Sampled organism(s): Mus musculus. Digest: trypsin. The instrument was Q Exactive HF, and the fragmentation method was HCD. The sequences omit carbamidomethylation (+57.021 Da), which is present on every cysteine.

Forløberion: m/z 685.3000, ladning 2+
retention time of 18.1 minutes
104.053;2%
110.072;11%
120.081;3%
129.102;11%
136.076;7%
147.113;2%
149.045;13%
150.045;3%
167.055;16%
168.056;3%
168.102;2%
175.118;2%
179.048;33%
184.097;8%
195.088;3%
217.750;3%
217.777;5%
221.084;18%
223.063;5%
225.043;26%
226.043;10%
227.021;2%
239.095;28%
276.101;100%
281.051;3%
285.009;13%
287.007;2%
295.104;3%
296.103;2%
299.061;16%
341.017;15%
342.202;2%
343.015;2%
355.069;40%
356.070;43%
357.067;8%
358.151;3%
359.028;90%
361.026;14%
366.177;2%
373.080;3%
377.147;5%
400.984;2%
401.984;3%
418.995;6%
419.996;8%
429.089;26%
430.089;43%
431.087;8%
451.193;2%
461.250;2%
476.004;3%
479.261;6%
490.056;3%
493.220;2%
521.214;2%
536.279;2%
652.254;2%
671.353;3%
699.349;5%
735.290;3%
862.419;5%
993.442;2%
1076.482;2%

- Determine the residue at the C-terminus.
  C, that is, cysteine.

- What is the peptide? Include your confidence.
  LK(+100.02)HGYYMTPC
ID confidence: 90%

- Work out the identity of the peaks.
  * 276.101 = y2
* 179.048 = y1
* 110.072 = immonium H
* 136.076 = immonium Y
* 479.261 = b3
* 699.349 = b5
* 377.147 = y3
* 862.419 = b6
* 358.151 = int(HGY)
* 671.353 = a5
* 521.214 = int(HGYY)
* 1076.482 = b8-18
* 993.442 = b7
* 536.279 = b4
* 342.202 = b2
* 461.250 = b3-18
* 104.053 = immonium M

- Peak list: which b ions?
  b2, b3, b4, b5, b6 and b7.